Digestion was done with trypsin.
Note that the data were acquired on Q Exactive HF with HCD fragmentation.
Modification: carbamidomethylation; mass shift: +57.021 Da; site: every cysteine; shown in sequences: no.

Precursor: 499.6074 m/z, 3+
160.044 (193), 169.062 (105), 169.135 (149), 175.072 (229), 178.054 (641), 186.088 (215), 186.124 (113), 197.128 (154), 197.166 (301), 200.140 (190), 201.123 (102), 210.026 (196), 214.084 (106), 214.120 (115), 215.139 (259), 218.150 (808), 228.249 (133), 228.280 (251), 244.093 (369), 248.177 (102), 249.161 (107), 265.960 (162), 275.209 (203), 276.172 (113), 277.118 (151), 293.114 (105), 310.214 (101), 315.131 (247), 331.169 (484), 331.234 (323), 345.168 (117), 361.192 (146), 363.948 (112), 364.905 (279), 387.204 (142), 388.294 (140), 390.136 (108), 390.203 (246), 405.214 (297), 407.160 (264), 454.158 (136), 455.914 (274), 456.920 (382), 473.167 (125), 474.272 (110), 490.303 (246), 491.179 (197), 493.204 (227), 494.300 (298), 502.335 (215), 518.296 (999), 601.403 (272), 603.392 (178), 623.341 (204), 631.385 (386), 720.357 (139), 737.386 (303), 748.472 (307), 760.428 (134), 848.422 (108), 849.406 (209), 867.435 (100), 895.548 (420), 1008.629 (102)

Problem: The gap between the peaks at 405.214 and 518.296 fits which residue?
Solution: Taking the difference yields 113.082, in agreement with leucine or isoleucine (L/I), residue mass 113.084.

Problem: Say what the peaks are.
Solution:
218.150  y2
331.234  y3
494.300  y4
623.341  y5
737.386  y6
276.172  b2
405.214  b3
518.296  b4
631.385  b5
760.428  b6
200.140  y2-H2O
201.123  y2-NH3
720.357  y6-NH3
848.422  y7-H2O
849.406  y7-NH3
387.204  b3-H2O
248.177  a2
490.303  a4
603.392  a5
390.203  internal FEL
407.160  internal NEY

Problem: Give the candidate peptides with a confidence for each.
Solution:
* KFELLENEYIAK	99%

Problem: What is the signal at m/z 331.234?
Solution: Peak m/z 331.234 -> y3: the last 3 residues (IAK), charge 1+.

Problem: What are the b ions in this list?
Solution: b2, b3, b4, b5 and b6.